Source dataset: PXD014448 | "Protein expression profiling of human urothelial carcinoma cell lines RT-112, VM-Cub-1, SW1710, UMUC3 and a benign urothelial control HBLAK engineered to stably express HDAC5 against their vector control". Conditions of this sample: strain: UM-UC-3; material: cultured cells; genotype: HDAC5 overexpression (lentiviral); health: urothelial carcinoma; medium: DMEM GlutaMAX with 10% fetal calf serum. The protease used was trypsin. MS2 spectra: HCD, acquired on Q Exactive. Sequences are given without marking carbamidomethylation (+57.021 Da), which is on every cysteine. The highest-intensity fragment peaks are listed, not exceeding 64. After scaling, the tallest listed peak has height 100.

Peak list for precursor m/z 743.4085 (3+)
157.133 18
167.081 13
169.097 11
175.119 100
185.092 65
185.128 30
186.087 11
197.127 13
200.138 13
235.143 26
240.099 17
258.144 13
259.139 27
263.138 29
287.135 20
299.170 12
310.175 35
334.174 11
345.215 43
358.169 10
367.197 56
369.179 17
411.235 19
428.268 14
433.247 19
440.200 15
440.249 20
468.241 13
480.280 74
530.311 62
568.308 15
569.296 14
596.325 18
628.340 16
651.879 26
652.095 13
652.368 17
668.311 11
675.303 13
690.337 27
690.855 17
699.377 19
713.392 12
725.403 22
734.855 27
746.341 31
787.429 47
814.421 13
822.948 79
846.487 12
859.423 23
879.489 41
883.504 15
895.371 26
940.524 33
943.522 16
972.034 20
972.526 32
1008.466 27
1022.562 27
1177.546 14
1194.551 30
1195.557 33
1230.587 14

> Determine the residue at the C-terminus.
That is arginine (R).

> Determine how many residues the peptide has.
The peptide is 21 residues long.

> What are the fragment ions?
a2 157.133, y1 175.119, b2 185.128, int(TGQ) 287.135, int(GQI) 299.170, int(ATGQ) 358.169, y9(2+) 530.311, y14(2+) 787.429, y15(2+) 822.948, y7 846.487, y16(2+) 879.489, y17(2+) 943.522, y18(2+) 972.034, y19(2+) 1022.562

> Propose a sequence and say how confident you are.
IATGQIAGVDKDGRPLQPHVR
Est. probability: 0.90

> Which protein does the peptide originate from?
Echinoderm microtubule-associated protein-like 4 (EML4, Q9HC35), residues 324 to 344.

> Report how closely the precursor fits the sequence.
The m/z should be 743.4135 in theory, so the error is -6.7 ppm.

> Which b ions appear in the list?
b2.

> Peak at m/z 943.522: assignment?
m/z: 943.522 | Ion: y17(2+) | Description: the last 17 residues (QIAGVDKDGRPLQPHVR), charge 2+